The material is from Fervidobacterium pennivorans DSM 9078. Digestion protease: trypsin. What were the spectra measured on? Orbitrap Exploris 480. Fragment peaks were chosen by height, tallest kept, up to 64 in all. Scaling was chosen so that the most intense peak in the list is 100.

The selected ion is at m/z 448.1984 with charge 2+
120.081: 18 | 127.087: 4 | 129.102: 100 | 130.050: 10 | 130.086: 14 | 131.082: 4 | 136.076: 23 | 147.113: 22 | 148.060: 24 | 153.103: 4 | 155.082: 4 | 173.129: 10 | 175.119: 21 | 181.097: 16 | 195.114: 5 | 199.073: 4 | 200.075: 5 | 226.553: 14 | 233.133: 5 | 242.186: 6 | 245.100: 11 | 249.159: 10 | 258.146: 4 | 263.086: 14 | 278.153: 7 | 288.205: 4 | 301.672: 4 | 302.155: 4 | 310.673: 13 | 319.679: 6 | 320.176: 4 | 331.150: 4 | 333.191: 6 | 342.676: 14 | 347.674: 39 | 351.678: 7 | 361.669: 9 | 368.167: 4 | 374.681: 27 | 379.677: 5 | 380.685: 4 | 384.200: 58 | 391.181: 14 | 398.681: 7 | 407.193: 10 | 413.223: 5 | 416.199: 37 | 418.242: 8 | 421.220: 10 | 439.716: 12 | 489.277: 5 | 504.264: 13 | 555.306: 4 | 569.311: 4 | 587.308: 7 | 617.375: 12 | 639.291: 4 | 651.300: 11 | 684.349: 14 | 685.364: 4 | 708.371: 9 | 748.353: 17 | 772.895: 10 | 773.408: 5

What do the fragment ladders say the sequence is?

The precursor, m/z 448.1984 with charge state 2+, has neutral mass 894.382 Da.

From a start of water plus a proton (19.018), the y ions read from the C-terminal end:
y1 148.060: +129.042 = E
y2 263.086: +115.026 = D
y3 391.181: +128.095 = K
y4 504.264: +113.083 = L/I
y5 651.300: +147.036 = M(+15.99)
y6 748.353: +97.053 = P
From the last y ion up to MH+: 147.04 = M(+15.99)

The spectrum is assigned to M[Oxidation]PM[Oxidation]LKDE, calculated mass 894.383 Da. Caveat: nothing in these steps tells L from I.

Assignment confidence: near certain
Peak labels:
| m/z | ion |
|---|---|
| 148.060 | y1+ |
| 263.086 | y2+ |
| 391.181 | y3+ |
| 504.264 | y4+ |
| 651.300 | y5+ |
| 748.353 | y6+ |
| 374.681 | y6++ |
| 130.050 | y1-H2O+ |
| 181.097 | b2-CH4SO+ |
| 569.311 | b5-CH4SO+ |
| 416.199 | precursor-CH4SO++ |